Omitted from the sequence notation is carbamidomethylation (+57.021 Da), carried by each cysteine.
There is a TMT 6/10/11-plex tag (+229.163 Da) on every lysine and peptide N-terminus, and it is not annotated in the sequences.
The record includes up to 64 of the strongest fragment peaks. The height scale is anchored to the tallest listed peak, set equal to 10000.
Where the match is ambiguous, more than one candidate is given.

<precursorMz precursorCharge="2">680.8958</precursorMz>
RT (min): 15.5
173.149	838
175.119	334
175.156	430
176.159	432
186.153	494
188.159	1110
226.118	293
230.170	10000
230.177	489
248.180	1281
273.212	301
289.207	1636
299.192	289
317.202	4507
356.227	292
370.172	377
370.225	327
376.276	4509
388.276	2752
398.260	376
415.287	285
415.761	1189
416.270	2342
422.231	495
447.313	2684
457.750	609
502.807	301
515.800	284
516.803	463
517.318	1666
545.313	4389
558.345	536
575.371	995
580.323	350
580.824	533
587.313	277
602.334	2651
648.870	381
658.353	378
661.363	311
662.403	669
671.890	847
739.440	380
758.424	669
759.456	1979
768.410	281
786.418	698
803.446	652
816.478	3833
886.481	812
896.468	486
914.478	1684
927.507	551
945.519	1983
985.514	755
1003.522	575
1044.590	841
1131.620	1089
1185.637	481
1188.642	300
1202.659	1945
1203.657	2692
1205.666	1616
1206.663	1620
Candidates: {"SVEQQPSK": "75%"}
Precursor neutral mass: 1359.777 Da
Peak annotations: 230.17 (cleaved tag); 289.21 (a1); 317.20 (b1); 376.28 (y1); 388.28 (a2); 398.26 (b2-H2O); 416.27 (b2); 517.32 (a3); 545.31 (b3); 671.89 (p-H2O++); 816.48 (y5); 927.51 (y6-H2O); 945.52 (y6); 985.51 (b7); 1044.59 (y7)

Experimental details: Species sampled: Rattus norvegicus. Sample details: material: whole brain. Proteolysis: trypsin. Tandem mass spectra were obtained on Orbitrap Fusion by means of HCD fragmentation.